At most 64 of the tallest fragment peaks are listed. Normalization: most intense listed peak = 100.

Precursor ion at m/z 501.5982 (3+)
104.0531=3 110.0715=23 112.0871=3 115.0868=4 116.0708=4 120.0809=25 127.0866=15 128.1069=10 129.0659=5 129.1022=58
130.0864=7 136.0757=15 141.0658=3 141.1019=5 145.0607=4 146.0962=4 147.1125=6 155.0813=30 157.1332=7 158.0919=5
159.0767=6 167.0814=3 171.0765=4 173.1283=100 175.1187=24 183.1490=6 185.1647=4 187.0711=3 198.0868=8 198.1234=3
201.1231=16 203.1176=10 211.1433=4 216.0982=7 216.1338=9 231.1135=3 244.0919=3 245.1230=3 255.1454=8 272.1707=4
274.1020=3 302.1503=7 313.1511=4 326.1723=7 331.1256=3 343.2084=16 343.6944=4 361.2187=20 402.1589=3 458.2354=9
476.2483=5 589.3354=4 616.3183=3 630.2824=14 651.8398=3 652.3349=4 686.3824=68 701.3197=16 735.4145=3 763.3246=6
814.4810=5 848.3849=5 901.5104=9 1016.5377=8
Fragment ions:
175.1187: y1
361.2187: y3
476.2483: y4
589.3354: y5
686.3824: y6
343.6944: y6^2
814.4810: y7
901.5104: y8
1016.5377: y9
616.3183: y12^2
651.8398: y13^2
201.1231: b2
158.0919: y1-NH3
245.1230: y2-NH3
343.2084: y3-H2O
458.2354: y4-H2O
173.1283: a2
129.0659: int(AG)
141.0658: int(SA-H2O)
145.0607: int(GS)
159.0767: int(SA)
183.1490: int(PI-CO)
187.0711: int(AD)
198.0868: int(AGS-H2O)
198.1234: int(SK-H2O)
211.1433: int(PI)
216.0982: int(AGS)
216.1338: int(SK)
274.1020: int(SAD)
326.1723: int(PID)
331.1256: int(GSAD)
112.0871: immonium R-NH3
Top hit: SIAGSADSKPIDVSR - 99%
Elemental formula: C62H107N19O24; Monoisotopic mass: 1501.7736 Da; Precursor error: -0.6 ppm; Bonds covered: 10 of 14; Protein match: Aminoacyl tRNA synthase complex-interacting multifunctional protein 1 (AIMP1, Q12904); Protein's organism: Homo sapiens; Order taken from the database: S1-I2, G4-A6, V13-S14

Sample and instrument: The biological source of the sample is Homo sapiens. Sample details: material: colon mucosa biopsy (sigmoid); clinical group: ulcerative colitis (non-inflamed tissue); method: nanoLC C18, Q Exactive Plus, positive DDA, label-free. Fragment ions were generated by HCD.